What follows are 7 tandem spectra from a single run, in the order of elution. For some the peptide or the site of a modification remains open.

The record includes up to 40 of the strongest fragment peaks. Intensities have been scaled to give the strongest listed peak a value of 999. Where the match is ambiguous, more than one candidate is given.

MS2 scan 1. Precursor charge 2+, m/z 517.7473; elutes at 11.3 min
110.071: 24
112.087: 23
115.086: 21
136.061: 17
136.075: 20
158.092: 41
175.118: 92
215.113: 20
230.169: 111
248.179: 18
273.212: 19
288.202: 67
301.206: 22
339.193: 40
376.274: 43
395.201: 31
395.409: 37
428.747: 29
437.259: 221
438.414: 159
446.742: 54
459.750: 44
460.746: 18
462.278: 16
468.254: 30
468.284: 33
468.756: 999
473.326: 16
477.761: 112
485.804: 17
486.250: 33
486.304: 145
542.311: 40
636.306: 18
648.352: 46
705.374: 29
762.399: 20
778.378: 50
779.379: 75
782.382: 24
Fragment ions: 112.087 [imm(R-NH3)], 136.075 [imm(Y)], 158.092 [y1-NH3], 175.118 [y1], 215.113 [y2-NH3], 230.169 [intact tag], 273.212 [a1], 301.206 [b1], 395.201 [y3], 468.756 [precursor-H3PO4^2+], 542.311 [b4-H3PO4], 636.306 [y6-H3PO4], 705.374 [b5-H3PO4], 762.399 [b6-H3PO4]
Potential peptides:
  (tmt)-ATGT(ph)YGR, probability 60%
  (tmt)-AT(ph)GTYGR, probability 35%
From protein: NifU-related domain containing protein (CA_C2565, Q97G09); Observed mass: 1033.480 Da

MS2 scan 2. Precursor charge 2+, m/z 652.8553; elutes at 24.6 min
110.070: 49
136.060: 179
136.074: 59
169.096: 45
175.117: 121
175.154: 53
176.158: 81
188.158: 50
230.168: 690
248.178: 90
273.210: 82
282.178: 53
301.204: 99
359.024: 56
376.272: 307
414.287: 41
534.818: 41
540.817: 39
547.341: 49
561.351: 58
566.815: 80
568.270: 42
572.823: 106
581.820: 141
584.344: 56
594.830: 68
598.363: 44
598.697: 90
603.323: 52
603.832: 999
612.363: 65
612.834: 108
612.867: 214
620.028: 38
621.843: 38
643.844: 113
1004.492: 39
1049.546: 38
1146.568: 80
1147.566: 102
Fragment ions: 136.074 [imm(Y)], 230.168 [intact tag], 273.210 [a1], 301.204 [b1], 376.272 [y1], 561.351 [y3], 643.844 [precursor-H2O^2+], 1004.492 [y6]
Potential peptides:
  (tmt)-ASY(ph)IANK(tmt), probability 65%
  (tmt)-AIGY(ph)TNK(tmt), probability 15%
  (tmt)-AS(ph)YIANK(tmt), probability 5%
Observed mass: 1303.696 Da

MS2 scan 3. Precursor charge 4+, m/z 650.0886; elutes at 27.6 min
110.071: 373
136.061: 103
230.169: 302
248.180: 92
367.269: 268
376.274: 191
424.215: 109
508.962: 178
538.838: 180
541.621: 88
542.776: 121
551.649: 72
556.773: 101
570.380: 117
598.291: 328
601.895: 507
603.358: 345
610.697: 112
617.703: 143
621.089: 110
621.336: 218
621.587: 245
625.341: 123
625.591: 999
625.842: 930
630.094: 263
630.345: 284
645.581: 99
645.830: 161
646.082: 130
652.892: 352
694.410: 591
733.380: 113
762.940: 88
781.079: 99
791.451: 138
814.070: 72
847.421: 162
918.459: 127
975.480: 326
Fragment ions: 110.071 [imm(H)], 230.169 [intact tag], 367.269 [y2^2+], 376.274 [y1], 538.838 [y5^2+], 541.621 [y9^3+], 556.773 [b9^2+], 598.291 [b10-H3PO4^2+], 603.358 [y6^2+], 625.591 [precursor-H3PO4^4+], 625.842 [precursor-H3PO4^4+ isotope], 645.581 [precursor-H2O^4+], 645.830 [precursor-NH3^4+], 646.082 [precursor-NH3^4+ isotope], 652.892 [y7^2+], 694.410 [y8-H3PO4^2+], 733.380 [b5], 762.940 [y9-H3PO4^2+], 791.451 [y10-H3PO4^2+], 847.421 [b6], 918.459 [b7], 975.480 [b8]
Potential peptides:
  (tmt)-FQGGNNAGHT(ph)VEVEDK(tmt)K(tmt), probability 99%
Monoisotopic mass: 2596.3255 Da; Backbone bonds with an ion: 10 of 16; From protein: Adenylosuccinate synthetase (purA, Q97D87); Observed mass: 2596.325 Da

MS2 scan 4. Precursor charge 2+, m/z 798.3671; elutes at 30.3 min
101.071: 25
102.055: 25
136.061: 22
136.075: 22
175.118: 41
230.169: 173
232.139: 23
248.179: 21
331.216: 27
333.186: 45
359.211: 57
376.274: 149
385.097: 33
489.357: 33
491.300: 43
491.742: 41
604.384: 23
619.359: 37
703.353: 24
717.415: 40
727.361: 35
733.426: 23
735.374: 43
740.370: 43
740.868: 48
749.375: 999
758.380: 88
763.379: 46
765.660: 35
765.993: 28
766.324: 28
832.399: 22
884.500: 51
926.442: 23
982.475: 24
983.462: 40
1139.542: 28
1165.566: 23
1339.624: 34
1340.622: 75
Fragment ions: 102.055 [imm(E)], 136.075 [imm(Y)], 175.118 [y1], 230.169 [intact tag], 232.139 [y2], 331.216 [a1], 333.186 [y3], 359.211 [b1], 735.374 [y7-H3PO4], 749.375 [precursor-H3PO4^2+], 763.379 [b5], 926.442 [b6], 983.462 [b7], 1139.542 [y11-H3PO4], 1165.566 [b9-H3PO4]
Potential peptides:
  (tmt)-EAGFEYGVT(ph)TGR, probability 98%
Monoisotopic mass: 1594.7231 Da; Backbone bonds with an ion: 7 of 11; From protein: Adenylosuccinate synthetase (purA, Q97D87); Observed mass: 1594.720 Da

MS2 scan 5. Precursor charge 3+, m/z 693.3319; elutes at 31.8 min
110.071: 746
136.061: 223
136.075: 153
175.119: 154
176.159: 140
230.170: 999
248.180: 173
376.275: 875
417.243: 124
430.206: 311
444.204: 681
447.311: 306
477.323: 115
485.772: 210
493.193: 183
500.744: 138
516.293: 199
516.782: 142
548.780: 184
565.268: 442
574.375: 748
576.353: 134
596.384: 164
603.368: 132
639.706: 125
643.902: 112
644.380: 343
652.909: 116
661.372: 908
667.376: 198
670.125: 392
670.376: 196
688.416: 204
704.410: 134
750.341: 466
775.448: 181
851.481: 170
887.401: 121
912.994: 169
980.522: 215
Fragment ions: 110.071 [imm(H)], 136.075 [imm(Y)], 230.170 [intact tag], 376.275 [y1], 417.243 [y5-H2O^2+], 444.204 [b6-H3PO4^2+], 477.323 [y2], 493.193 [b6^2+], 500.744 [b7-H3PO4^2+], 565.268 [b8-H3PO4^2+], 574.375 [y3], 688.416 [y4], 750.341 [b5-H3PO4], 851.481 [y5], 887.401 [b6-H3PO4], 980.522 [y6]
Potential peptides:
  (tmt)-C(cam)GAS(ph)YHIEYNPTK(tmt), probability 99%
Monoisotopic mass: 2076.9746 Da; Backbone bonds with an ion: 7 of 12; From protein: Adenylate kinase (adk, Q97EJ9); Observed mass: 2076.974 Da

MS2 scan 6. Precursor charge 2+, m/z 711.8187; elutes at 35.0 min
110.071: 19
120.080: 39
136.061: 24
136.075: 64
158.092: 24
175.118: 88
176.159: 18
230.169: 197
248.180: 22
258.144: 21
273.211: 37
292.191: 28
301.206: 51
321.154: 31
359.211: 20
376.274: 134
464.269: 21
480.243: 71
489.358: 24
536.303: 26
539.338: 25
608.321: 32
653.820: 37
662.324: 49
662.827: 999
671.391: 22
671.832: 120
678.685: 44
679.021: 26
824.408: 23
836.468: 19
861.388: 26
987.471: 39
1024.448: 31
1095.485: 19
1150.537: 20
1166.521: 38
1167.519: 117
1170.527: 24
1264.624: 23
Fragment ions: 120.080 [imm(F)], 136.075 [imm(Y)], 158.092 [y1-NH3], 175.118 [y1], 230.169 [intact tag], 273.211 [a1], 301.206 [b1], 321.154 [y2-NH3], 464.269 [b2], 608.321 [b4], 662.827 [precursor-H3PO4^2+], 824.408 [b6-H3PO4], 861.388 [y7-H3PO4], 987.471 [b7-H3PO4], 1024.448 [y8-H3PO4], 1150.537 [b8-H3PO4]
Potential peptides:
  (tmt)-AYSGFS(ph)YYR, probability 95%
Monoisotopic mass: 1421.6220 Da; Backbone bonds with an ion: 4 of 8; From protein: Spore coat associated protein JA (CotJA) (CA_C1236, Q97JN7); Observed mass: 1421.623 Da

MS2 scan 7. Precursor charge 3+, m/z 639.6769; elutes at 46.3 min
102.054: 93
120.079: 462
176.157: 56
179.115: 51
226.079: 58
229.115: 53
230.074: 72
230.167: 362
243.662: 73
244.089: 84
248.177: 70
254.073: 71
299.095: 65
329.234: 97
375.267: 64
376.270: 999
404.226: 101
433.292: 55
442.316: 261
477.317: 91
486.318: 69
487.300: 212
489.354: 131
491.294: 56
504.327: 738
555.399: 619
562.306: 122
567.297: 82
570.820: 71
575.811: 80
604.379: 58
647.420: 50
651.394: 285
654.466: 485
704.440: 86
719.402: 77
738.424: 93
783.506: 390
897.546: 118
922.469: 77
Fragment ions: 102.054 [imm(E)], 120.079 [imm(F)], 226.079 [EN-H2O internal], 229.115 [VE internal], 230.074 [ND internal], 230.167 [intact tag], 244.089 [EN internal], 329.234 [b1], 376.270 [y1], 404.226 [y5-H3PO4^2+], 442.316 [b2], 486.318 [y2-H2O], 487.300 [y2-NH3], 504.327 [y2], 555.399 [b3], 651.394 [y3], 654.466 [b4], 738.424 [y4], 783.506 [b5], 897.546 [b6], 922.469 [y6-H3PO4]
Potential peptides:
  (tmt)-VLLVENDS(ph)SFQK(tmt), probability 95%
  (tmt)-VLLVENDSS(ph)FQK(tmt), probability 5%
Monoisotopic mass: 1916.0062 Da; Backbone bonds with an ion: 10 of 11; From protein: Uncharacterized membrane protein (CA_C0954, Q97KG5); Observed mass: 1916.009 Da

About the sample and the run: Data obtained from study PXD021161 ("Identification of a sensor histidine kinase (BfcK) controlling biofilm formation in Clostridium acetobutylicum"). The sample originates from Clostridium acetobutylicum. Conditions of this sample: medium: P2 fermentation medium. Enzymatic digestion was performed using trypsin. Mass spectrometer: Q Exactive. Fragmentation method: HCD.